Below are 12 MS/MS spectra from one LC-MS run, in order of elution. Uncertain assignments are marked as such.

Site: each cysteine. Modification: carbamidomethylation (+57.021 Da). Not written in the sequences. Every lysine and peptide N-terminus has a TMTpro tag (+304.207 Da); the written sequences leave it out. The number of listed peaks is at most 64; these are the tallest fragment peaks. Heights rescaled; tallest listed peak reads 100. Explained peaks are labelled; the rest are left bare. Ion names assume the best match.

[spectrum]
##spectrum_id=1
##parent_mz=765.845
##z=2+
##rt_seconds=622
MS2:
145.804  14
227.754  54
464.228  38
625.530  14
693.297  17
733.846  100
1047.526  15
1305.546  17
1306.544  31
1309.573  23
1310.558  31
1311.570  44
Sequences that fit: unknown
Precursor neutral mass: 1529.675 Da

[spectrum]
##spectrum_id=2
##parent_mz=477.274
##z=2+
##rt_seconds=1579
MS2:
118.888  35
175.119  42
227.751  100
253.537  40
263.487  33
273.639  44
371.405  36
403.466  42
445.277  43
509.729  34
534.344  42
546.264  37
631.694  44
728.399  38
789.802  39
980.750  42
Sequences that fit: no reliable match
Precursor neutral mass: 952.533 Da

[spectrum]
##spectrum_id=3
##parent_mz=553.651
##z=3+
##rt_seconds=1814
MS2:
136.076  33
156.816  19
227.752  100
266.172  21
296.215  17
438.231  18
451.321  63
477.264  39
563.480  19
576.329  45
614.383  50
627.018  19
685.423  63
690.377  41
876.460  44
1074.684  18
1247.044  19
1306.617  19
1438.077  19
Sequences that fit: unknown
Precursor neutral mass: 1657.931 Da

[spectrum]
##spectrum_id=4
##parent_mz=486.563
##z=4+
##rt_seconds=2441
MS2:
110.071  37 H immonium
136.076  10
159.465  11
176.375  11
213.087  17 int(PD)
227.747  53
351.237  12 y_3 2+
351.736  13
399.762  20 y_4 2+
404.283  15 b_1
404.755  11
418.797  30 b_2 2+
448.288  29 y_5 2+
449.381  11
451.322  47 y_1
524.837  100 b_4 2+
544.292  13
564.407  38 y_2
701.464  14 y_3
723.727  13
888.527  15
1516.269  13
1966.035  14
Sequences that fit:
#1 VKPDPPHIK, firm
Calculated mass: 1942.2186 Da
Protein: Interleukin-13 receptor subunit alpha-1 (IL13RA1, P78552)
Precursor neutral mass: 1942.223 Da

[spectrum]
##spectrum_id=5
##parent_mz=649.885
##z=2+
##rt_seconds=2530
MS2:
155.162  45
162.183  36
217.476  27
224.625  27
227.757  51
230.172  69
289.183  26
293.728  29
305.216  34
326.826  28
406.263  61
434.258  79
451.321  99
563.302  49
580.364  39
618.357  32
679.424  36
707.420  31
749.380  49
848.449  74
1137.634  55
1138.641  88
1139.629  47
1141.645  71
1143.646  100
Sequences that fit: no peptide assigned
Precursor neutral mass: 1297.755 Da

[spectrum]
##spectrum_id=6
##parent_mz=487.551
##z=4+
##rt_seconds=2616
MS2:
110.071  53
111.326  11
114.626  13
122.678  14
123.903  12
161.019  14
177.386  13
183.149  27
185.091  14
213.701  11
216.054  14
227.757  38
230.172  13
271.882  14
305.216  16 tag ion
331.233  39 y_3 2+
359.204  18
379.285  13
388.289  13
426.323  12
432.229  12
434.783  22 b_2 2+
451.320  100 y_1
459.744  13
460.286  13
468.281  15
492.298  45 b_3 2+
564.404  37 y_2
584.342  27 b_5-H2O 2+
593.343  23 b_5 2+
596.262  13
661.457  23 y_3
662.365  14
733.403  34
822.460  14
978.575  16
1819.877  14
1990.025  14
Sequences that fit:
#1 KMDTTTPLK, good
Calculated mass: 1946.1692 Da
Protein: Negative elongation factor A (NELFA, Q9H3P2)
Precursor neutral mass: 1946.175 Da

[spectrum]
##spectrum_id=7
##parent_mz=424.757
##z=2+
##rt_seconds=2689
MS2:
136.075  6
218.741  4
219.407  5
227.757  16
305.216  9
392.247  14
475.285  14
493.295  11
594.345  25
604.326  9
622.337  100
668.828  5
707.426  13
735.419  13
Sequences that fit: no confident match
Precursor neutral mass: 847.499 Da

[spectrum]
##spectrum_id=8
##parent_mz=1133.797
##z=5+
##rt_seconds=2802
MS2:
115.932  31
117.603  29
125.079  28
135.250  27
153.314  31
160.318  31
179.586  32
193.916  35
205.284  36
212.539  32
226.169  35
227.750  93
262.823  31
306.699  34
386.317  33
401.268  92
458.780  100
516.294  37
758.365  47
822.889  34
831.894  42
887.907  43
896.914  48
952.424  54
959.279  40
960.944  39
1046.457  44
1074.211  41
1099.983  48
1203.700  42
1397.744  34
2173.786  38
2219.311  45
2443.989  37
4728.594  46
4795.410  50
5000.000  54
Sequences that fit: not identified
Precursor neutral mass: 5663.949 Da

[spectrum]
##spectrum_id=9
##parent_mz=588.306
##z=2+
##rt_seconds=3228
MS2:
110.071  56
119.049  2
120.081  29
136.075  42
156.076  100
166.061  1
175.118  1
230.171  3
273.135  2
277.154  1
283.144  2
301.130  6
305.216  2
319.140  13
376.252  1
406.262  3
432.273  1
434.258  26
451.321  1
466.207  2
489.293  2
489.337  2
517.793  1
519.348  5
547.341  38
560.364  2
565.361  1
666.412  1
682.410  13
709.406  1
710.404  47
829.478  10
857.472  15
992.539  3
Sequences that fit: no confident match
Precursor neutral mass: 1174.597 Da

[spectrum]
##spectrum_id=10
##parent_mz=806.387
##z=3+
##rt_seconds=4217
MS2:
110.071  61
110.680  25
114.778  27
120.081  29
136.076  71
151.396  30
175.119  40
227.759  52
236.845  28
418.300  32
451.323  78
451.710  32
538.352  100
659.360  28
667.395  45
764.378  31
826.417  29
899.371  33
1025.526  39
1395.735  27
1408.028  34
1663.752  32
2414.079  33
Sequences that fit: unidentified
Precursor neutral mass: 2416.139 Da

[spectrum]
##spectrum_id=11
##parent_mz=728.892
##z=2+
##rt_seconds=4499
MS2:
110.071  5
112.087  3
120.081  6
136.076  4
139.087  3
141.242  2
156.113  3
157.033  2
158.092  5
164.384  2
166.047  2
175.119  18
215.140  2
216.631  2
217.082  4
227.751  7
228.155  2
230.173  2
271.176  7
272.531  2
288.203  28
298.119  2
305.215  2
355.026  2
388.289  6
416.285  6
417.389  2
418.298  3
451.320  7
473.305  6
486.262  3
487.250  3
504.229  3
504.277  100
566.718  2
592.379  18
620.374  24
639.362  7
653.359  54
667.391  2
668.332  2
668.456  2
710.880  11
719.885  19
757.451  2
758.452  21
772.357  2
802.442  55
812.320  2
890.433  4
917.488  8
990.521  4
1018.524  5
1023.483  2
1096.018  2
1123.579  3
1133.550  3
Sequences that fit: no confident match
Precursor neutral mass: 1455.769 Da

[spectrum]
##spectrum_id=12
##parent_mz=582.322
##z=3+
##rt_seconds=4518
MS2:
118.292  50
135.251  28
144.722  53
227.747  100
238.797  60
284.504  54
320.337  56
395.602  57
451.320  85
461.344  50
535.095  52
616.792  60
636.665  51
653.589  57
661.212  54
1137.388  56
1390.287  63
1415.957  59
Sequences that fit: unassigned
Precursor neutral mass: 1743.944 Da

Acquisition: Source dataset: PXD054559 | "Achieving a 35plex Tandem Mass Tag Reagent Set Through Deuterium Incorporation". Material from Homo sapiens was analysed. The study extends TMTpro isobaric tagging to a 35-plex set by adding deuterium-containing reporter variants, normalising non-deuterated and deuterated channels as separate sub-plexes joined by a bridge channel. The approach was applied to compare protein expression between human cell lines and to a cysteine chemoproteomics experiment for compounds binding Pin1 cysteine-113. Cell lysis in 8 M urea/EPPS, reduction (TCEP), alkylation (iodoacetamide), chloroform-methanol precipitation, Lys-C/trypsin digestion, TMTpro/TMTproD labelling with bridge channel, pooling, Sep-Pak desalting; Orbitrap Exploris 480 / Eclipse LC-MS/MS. The sample: material: cells. Digestion of the proteins employed trypsin. Peptide fragmentation: HCD.